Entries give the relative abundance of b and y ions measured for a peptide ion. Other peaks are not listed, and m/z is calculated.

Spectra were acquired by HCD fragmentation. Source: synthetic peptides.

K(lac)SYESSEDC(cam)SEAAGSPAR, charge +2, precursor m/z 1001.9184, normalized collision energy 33
175.119	66	y1
246.156	7	y2
288.155	83	b2
343.209	86	y3
430.241	33	y4
451.219	100	b3
487.262	80	y5
558.299	55	y6
580.261	25	b4
629.337	81	y7
667.293	11	b5
758.379	30	y8
845.411	45	y9

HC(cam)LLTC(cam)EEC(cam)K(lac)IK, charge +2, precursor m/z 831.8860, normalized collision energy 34
147.113	100	y1
260.197	36	y2
460.313	41	y3
1365.675	30	y10

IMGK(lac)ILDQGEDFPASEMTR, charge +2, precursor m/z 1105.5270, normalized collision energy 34
175.119	26	y1
245.132	19	b2
276.167	7	y2
302.153	4	b3
407.207	18	y3
502.269	70	b4
536.250	12	y4
615.353	20	b5
623.282	17	y5
694.319	11	y6
728.438	4	b6
791.372	97	y7
843.464	5	b7
938.440	100	y8
1053.467	28	y9
1182.510	19	y10
1239.531	77	y11
1367.590	49	y12
1482.617	69	y13
1595.701	73	y14
1708.785	32	y15
1965.922	6	y17

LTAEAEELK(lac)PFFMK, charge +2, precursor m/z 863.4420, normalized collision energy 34
147.113	41	y1
215.139	33	b2
278.153	24	y2
286.176	6	b3
415.219	10	b4
425.222	27	y3
572.290	12	y4
651.335	5	b11(2+)
669.343	100	y5
869.459	23	y6
982.543	9	y7
1111.586	7	y8
1240.628	8	y9

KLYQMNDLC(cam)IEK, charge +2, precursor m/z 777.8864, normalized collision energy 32
147.113	24	y1
242.186	15	b2
276.155	27	y2
389.239	18	y3
405.250	11	b3
447.213	5	b7(2+)
503.755	4	b8(2+)
533.308	4	b4
549.270	32	y4
583.770	3	b9(2+)
662.354	29	y5
664.349	5	b5
777.381	38	y6
778.392	100	b6
891.424	26	y7
893.419	26	b7
1006.503	21	b8
1022.465	48	y8
1150.523	22	y9
1166.533	21	b9
1279.617	10	b10
1313.586	57	y10
1408.660	6	b11
1426.671	18	y11

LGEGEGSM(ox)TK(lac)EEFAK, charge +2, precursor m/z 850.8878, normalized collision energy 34
147.113	100	y1
171.113	56	b2
218.150	42	y2
300.155	33	b3
357.177	69	b4
365.218	52	y3
494.261	49	y4
623.304	63	y5
823.420	50	y6
924.467	55	y7
1158.535	29	y9
1215.556	74	y10

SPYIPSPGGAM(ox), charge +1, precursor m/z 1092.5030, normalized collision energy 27
185.092	1	b2
348.155	16	b3
448.186	63	y5
461.239	10	b4
535.218	4	y6
558.292	2	b5
632.271	100	y7
645.324	4	b6
745.355	9	y8
856.420	1	b9
927.457	5	b10

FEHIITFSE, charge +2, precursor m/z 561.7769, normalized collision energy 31
148.060	91	y1
235.092	100	y2
277.118	3	b2
382.161	7	y3
414.177	38	b3
483.209	3	y4
488.243	2	y8(2+)
527.261	41	b4
640.345	24	b5
709.377	1	y6
741.393	20	b6
888.461	13	b7
975.478	7	y8